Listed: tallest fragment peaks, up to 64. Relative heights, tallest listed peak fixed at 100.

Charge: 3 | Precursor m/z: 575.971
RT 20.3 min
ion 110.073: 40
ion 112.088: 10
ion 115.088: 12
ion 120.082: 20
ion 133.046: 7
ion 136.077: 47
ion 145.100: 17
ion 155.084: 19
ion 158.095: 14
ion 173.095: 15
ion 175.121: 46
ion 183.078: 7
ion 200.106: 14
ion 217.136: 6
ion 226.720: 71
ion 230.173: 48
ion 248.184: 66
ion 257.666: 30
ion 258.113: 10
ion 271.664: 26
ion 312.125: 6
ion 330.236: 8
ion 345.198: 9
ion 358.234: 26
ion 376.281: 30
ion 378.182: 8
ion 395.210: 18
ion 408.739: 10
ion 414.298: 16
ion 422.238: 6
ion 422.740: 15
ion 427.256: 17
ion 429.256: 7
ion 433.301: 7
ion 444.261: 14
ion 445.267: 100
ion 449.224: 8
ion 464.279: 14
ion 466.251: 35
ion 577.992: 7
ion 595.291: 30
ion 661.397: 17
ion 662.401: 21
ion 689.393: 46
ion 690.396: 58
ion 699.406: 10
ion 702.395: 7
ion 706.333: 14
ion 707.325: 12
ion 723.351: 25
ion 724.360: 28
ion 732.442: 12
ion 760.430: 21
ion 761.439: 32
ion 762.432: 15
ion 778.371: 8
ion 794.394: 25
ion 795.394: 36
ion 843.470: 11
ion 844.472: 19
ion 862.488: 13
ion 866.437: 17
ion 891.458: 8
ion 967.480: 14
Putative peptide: (tmt)-QSPFATAAQEAGYR [almost certain, 99%]
Calculated mass: 1724.8685 Da; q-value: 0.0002; Protein match: Probable protein phosphatase 2C 80 (At5g66720, Q9LVQ8); Residues: 382-395; Organism: Arabidopsis thaliana; Measured neutral mass: 1724.891 Da
Annotated peaks: 175.121 y1; 395.210 y3; 466.251 y4; 595.291 y5; 723.351 y6; 794.394 y7; 358.234 b1; 445.267 b2; 689.393 b4; 760.430 b5; 158.095 y1-NH3; 378.182 y3-NH3; 449.224 y4-NH3; 427.256 b2-H2O; 843.470 b6-H2O; 330.236 a1; 661.397 a4; 732.442 a5; 258.113 int. EAG; 112.088 imm R-NH3; 120.082 imm F; 136.077 imm Y; 230.173 intact tag

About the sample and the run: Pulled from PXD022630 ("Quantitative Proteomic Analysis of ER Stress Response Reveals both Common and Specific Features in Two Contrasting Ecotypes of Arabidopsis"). Sample species: Arabidopsis thaliana. Experimental condition: material: whole seedlings. Digestion was done with trypsin. The instrument was Q Exactive, and the fragmentation method was HCD.